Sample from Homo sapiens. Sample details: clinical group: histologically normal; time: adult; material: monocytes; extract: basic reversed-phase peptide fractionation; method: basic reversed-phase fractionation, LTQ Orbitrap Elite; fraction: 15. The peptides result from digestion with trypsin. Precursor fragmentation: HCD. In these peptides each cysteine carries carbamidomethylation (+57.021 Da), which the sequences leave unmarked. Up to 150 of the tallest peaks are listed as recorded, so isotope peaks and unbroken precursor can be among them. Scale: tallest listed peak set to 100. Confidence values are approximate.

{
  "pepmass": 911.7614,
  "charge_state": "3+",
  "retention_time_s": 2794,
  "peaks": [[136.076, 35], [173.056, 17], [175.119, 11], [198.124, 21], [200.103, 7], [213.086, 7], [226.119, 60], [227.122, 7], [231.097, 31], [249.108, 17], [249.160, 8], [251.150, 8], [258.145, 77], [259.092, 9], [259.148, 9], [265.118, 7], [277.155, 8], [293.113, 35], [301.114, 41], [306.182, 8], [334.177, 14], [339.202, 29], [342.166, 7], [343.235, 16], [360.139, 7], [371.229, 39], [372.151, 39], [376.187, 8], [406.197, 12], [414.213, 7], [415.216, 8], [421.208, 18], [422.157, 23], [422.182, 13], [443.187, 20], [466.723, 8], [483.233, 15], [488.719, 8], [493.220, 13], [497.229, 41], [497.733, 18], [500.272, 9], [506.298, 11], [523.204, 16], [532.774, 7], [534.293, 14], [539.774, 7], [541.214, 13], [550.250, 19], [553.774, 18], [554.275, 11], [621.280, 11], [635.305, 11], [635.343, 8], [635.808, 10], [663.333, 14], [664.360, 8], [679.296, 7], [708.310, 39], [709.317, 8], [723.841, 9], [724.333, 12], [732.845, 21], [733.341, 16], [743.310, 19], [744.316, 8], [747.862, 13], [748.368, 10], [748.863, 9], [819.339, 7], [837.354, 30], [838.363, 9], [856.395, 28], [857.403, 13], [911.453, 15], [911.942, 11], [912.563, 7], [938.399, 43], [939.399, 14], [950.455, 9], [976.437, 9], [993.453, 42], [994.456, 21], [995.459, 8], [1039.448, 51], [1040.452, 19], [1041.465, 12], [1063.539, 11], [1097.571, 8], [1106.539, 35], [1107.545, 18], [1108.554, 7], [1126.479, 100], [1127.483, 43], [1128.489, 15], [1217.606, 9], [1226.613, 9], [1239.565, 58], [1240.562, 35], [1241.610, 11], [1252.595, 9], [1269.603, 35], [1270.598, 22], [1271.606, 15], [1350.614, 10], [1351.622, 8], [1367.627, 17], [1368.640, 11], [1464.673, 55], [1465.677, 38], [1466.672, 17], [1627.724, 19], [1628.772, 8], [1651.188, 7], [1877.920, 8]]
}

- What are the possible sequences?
  (+43.01)-EQAAYHLHIYPQLSTTESQASCR
ID confidence: high, 99%
Other possibilities: none close

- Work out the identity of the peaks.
  136.076 Y immonium
173.056 b1
175.119 y1
198.124 internal-PQ-CO
200.103 internal-QA
213.086 internal-TE-H2O
226.119 internal-PQ
227.122 internal-PQ M+1
231.097 internal-TE
249.160 internal-IY-CO
251.150 internal-HL
277.155 internal-IY
301.114 b2
339.202 internal-PQL
372.151 b3
414.213 internal-YHL
422.182 y3
443.187 b4
488.719 b8-NH3(2+)
493.220 y4
497.229 b8(2+)
497.733 b8(2+) M+1
553.774 b9(2+)
554.275 b9(2+) M+1
621.280 y5
635.305 b10(2+)
635.808 b10(2+) M+1
708.310 y6
709.317 y6 M+1
723.841 y13-H2O(2+)
724.333 y13-NH3(2+)
732.845 y13(2+)
733.341 y13(2+) M+1
743.310 b6
744.316 b6 M+1
747.862 b12(2+)
748.368 b12(2+) M+1
748.863 b12(2+) M+2
819.339 y7-H2O
837.354 y7
838.363 y7 M+1
856.395 b7
857.403 b7 M+1
938.399 y8
939.399 y8 M+1
976.437 b8-NH3
993.453 b8
994.456 b8 M+1
995.459 b8 M+2
1039.448 y9
1040.452 y9 M+1
1106.539 b9
1107.545 b9 M+1
1108.554 b9 M+2
1126.479 y10
1127.483 y10 M+1
1128.489 y10 M+2
1239.565 y11
1240.562 y11 M+1
1241.610 a10
1269.603 b10
1270.598 b10 M+1
1271.606 b10 M+2
1367.627 y12
1368.640 y12 M+1
1464.673 y13
1465.677 y13 M+1
1466.672 y13 M+2
1627.724 y14